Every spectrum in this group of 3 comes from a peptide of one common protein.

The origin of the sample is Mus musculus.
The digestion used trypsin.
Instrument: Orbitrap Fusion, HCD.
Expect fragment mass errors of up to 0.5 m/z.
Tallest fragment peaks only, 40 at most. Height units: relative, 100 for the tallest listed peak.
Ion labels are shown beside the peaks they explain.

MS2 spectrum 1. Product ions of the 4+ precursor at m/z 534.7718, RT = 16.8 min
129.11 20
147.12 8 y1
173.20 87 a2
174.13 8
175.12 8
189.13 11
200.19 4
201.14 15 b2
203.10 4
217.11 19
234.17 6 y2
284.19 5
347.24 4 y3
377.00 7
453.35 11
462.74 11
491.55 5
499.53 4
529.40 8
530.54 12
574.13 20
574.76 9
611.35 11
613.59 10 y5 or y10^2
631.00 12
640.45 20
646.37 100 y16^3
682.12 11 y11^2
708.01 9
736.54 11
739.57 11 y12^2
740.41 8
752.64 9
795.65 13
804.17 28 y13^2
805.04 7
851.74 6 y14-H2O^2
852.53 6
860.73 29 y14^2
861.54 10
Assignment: SISEIEDHNRQLTHELSK
Confidence in the match: 0.99

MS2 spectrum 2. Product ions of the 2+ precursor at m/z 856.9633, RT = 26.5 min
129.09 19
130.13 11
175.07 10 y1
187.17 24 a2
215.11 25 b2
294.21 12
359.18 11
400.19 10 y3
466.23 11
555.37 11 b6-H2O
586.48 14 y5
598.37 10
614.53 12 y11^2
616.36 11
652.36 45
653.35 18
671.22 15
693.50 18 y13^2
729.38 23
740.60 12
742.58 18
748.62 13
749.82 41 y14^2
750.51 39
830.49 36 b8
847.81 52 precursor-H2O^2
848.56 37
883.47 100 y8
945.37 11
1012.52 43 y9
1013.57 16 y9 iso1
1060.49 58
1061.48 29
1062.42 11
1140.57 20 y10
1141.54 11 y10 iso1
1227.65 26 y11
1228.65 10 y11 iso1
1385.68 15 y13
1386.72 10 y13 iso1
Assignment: TILGTSKEPSLGEQPR
Confidence in the match: 0.99

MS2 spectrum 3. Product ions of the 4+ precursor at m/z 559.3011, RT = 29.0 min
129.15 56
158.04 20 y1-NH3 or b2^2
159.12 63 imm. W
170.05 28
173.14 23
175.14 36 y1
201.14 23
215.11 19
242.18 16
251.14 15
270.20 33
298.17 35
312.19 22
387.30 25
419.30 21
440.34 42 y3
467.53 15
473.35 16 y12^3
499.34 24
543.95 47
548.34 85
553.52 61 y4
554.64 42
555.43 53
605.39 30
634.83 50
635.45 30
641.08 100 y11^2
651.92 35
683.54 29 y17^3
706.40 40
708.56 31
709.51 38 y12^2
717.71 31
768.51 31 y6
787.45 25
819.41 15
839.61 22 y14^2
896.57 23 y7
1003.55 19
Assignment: WKELEMHSLALQNTLHKR
Confidence in the match: 0.99

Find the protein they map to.
Microtubule cross-linking factor 1 (Mtcl1, Q3UHU5).